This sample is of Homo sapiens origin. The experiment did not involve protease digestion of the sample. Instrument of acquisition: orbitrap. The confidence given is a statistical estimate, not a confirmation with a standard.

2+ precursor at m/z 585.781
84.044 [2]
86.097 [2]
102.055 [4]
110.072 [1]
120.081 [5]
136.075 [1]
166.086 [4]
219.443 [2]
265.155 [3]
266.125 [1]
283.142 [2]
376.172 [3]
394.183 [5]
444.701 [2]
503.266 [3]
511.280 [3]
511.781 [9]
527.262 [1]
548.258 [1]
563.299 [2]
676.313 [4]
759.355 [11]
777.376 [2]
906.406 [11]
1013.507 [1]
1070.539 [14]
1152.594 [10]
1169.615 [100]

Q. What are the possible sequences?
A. HQQPGQTEVF
Reliability: 99%

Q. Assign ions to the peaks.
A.
  84.044 Imm-E-H2O
  102.055 Imm-E
  110.072 Imm-H
  120.081 Imm-F
  166.086 y1
  265.155 y2
  266.125 b2
  283.142 internal-QPG
  376.172 b3-H2O
  394.183 b3
  444.701 b8-H2O 2+
  548.258 b5
  676.313 b6
  759.355 b7-H2O
  906.406 b8

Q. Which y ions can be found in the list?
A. y1 and y2.

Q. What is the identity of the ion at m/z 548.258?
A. Ion b5 is the peak at m/z 548.258: the first 5 residues (HQQPG), charge 1+.